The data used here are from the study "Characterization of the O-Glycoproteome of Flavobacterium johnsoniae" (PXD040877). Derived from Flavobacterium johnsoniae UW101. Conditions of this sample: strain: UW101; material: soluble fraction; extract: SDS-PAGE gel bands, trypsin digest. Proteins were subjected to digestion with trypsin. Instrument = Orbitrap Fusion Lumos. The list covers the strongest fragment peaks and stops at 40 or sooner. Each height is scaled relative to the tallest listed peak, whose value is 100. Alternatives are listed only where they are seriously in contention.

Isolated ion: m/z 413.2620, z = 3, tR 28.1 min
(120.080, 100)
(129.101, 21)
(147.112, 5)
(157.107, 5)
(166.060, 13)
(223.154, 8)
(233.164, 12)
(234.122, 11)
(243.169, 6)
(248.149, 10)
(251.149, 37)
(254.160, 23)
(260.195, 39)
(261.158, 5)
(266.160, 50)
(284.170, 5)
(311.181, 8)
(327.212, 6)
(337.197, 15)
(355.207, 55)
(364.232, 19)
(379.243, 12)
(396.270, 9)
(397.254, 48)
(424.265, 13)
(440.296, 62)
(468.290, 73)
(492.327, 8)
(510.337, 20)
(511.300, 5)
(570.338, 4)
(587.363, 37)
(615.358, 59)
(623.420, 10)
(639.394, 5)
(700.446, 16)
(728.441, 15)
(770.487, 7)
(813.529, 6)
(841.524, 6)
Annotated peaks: 260.195 is y_2, 397.254 is y_3, 510.337 is y_4, 623.420 is y_5, 770.487 is y_6, 254.160 is b_2, 355.207 is b_3, 468.290 is b_4, 615.358 is b_5, 728.441 is b_6, 841.524 is b_7, 243.169 is y_2-17, 379.243 is y_3-18, 492.327 is y_4-18, 337.197 is b_3-18, 327.212 is a_3, 440.296 is a_4, 587.363 is a_5, 700.446 is a_6, 813.529 is a_7, 223.154 is internal IH-28, 233.164 is internal IF-28, 251.149 is internal IH, 261.158 is internal IF, 266.160 is internal HK, 364.232 is internal IIH, 511.300 is internal FIIH, 120.080 is immonium F
Assignment: RPTIFIIHKI
Estimated probability: 99%
Mods: none
Chemical formula: C60H100N16O12
Theoretical neutral mass: 1236.7707 Da
Precursor error: -5.2 ppm
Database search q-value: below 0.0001
Protein: Uroporphyrin-III C/tetrapyrrole (Corrin/Porphyrin) methyltransferase (Fjoh_0007, A5FP30)
Location: 228-237
Taxon: Flavobacterium johnsoniae
Stretches of unproven order: R1-P2, K9-I10